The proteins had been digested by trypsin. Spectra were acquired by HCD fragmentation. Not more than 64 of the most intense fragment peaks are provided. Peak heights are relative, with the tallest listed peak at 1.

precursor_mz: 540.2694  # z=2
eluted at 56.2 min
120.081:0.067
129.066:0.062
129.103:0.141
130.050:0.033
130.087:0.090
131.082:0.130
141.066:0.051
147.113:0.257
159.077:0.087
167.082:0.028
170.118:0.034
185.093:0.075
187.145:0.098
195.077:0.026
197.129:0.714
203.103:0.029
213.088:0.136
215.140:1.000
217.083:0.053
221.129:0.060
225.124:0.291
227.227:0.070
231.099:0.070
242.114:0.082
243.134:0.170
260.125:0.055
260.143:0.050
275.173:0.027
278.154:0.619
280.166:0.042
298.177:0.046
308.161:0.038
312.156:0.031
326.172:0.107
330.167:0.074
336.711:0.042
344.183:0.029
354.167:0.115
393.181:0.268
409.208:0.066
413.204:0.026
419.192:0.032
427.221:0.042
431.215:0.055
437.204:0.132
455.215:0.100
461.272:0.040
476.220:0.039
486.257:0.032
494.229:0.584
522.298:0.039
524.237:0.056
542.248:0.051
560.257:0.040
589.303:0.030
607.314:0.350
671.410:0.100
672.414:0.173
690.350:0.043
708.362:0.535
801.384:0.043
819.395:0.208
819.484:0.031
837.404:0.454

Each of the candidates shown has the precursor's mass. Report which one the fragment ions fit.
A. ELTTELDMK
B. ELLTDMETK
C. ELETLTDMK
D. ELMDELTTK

C, that is, ELETLTDMK.

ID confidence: high, 99%
Ion assignments: y1+ 147.113; y2+ 278.154; y3+ 393.181; y4+ 494.229; y5+ 607.314; y6+ 708.362; y7+ 837.404; b2+ 243.134; y1-H2O+ 129.103; y1-NH3+ 130.087; y2-H2O+ 260.143; y4-H2O+ 476.220; y5-H2O+ 589.303; y6-H2O+ 690.350; y7-H2O+ 819.395; b2-H2O+ 225.124; b3-H2O+ 354.167; b4-H2O+ 455.215; a2+ 215.140; a3+ 344.183; internal ET-CO 203.103; internal ET-H2O 213.088; internal TD 217.083; internal ET 231.099; internal LTD-H2O 312.156; internal LTD 330.167; internal TLTD 431.215